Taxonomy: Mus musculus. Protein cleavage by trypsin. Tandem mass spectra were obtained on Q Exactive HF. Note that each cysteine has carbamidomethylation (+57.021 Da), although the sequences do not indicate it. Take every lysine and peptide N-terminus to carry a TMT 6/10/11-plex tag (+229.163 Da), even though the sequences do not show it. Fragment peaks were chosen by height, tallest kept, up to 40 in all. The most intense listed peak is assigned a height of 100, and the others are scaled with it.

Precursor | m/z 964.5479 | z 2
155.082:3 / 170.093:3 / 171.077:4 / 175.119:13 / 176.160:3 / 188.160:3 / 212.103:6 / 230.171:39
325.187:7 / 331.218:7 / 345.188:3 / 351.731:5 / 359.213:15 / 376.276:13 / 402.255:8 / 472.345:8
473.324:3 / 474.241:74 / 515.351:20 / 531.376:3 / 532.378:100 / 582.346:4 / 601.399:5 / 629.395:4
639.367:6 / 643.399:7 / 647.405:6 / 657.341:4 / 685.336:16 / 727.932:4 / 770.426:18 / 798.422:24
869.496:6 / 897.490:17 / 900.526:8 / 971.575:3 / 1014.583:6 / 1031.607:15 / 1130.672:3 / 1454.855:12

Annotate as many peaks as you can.
y1 175.119; y2 532.378; y3 647.405; y7 1031.607; y8 1130.672; y11 1454.855; y11^2 727.932; b1 359.213; b2 474.241; b4 685.336; b5 798.422; b6 897.490; y2-NH3 515.351; y3-H2O 629.395; y7-NH3 1014.583; a1 331.218; a4 657.341; a5 770.426; a6 869.496; int PN 212.103; int PNL 325.187; tag ion 230.171

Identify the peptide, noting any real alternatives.
EDPNLVPSISN[Deamidated]KR
Chance of being right: 99%